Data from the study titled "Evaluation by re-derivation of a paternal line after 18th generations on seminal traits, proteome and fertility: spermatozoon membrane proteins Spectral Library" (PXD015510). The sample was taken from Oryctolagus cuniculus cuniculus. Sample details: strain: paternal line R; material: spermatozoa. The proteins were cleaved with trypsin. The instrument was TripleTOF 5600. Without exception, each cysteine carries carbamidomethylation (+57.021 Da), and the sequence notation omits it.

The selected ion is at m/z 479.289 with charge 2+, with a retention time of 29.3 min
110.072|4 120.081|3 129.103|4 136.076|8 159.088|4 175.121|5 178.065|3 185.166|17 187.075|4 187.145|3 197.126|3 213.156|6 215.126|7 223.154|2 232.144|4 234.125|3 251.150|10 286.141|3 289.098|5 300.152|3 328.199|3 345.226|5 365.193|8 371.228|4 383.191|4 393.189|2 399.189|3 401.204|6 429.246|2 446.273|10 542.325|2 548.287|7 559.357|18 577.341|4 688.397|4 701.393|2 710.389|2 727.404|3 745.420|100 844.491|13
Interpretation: LVGELTLGR
Certainty: 0.99
Bonds covered: 8 of 8
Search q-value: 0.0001
Taxon: Oryctolagus cuniculus
Marked peaks:
110.072|4[unknown] 120.081|3[unknown] 129.103|4[unknown] 136.076|8[unknown] 159.088|4[unknown] 175.121|5[y1] 178.065|3[unknown] 185.166|17[a2] 187.075|4[unknown] 187.145|3[unknown] 197.126|3[unknown] 213.156|6[b2] 215.126|7[y4-17(2+)] 223.154|2[unknown] 232.144|4[y2] 234.125|3[unknown] 251.150|10[unknown] 286.141|3[int VGE] 289.098|5[unknown] 300.152|3[unknown] 328.199|3[y3-17] 345.226|5[y3] 365.193|8[unknown] 371.228|4[unknown] 383.191|4[unknown] 393.189|2[unknown] 399.189|3[unknown] 401.204|6[int GELT] 429.246|2[y4-17] 446.273|10[y4] 542.325|2[y5-17] 548.287|7[unknown] 559.357|18[y5] 577.341|4[unknown] 688.397|4[y6] 701.393|2[unknown] 710.389|2[unknown] 727.404|3[y7-18] 745.420|100[y7] 844.491|13[y8]